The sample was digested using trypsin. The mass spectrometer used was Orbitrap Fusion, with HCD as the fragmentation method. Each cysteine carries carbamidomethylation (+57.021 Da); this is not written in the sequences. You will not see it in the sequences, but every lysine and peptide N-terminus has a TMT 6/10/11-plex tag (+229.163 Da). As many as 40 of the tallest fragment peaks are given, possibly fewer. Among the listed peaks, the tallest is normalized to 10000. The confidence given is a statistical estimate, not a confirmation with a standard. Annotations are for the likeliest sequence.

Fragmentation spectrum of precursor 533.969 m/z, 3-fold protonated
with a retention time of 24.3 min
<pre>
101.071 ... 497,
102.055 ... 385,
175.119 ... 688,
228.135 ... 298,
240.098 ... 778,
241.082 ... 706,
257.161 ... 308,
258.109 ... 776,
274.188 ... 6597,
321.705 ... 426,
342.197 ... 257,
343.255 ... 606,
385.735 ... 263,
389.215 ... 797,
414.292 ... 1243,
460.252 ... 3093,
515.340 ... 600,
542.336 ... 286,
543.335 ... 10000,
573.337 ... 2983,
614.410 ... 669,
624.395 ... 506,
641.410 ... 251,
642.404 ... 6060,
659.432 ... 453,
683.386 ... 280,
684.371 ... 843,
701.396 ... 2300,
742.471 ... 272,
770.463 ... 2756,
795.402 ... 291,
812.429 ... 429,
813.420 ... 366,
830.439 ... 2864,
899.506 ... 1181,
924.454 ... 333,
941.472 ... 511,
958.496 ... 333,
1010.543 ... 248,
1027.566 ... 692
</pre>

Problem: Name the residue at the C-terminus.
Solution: R, that is, arginine.

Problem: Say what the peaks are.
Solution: 175.119 -> y1 | 274.188 -> y2 | 389.215 -> y3 | 460.252 -> y4 | 573.337 -> y5 | 701.396 -> y6 | 830.439 -> y7 | 958.496 -> y8 | 343.255 -> b1 | 414.292 -> b2 | 543.335 -> b3 | 642.404 -> b4 | 770.463 -> b5 | 899.506 -> b6 | 1027.566 -> b7 | 257.161 -> y2-17 | 683.386 -> y6-18 | 684.371 -> y6-17 | 342.197 -> y6-18^2+ | 812.429 -> y7-18 | 941.472 -> y8-17 | 624.395 -> b4-18 | 1010.543 -> b7-17 | 515.340 -> a3 | 614.410 -> a4 | 742.471 -> a5 | 228.135 -> int. VQ | 240.098 -> int. QE-18 | 258.109 -> int. QE | 101.071 -> Imm-Q | 102.055 -> Imm-E

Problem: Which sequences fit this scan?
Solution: IAEVQEQIADVR
Est. probability: 99%

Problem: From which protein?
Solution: Polycystin cation channel PKD1/PKD2 domain-containing protein (CHLRE_17g715300v5, A0A2K3CPX6), residues 554 to 565; number of other genes with the same peptide: 1.

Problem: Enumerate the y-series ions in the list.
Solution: y1, y2, y3, y4, y5, y6, y7 and y8.

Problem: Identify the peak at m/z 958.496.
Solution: m/z 958.496 corresponds to y8, i.e. the last 8 residues (QEQIADVR), charge 1+.

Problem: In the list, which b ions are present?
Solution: b1, b2, b3, b4, b5, b6 and b7.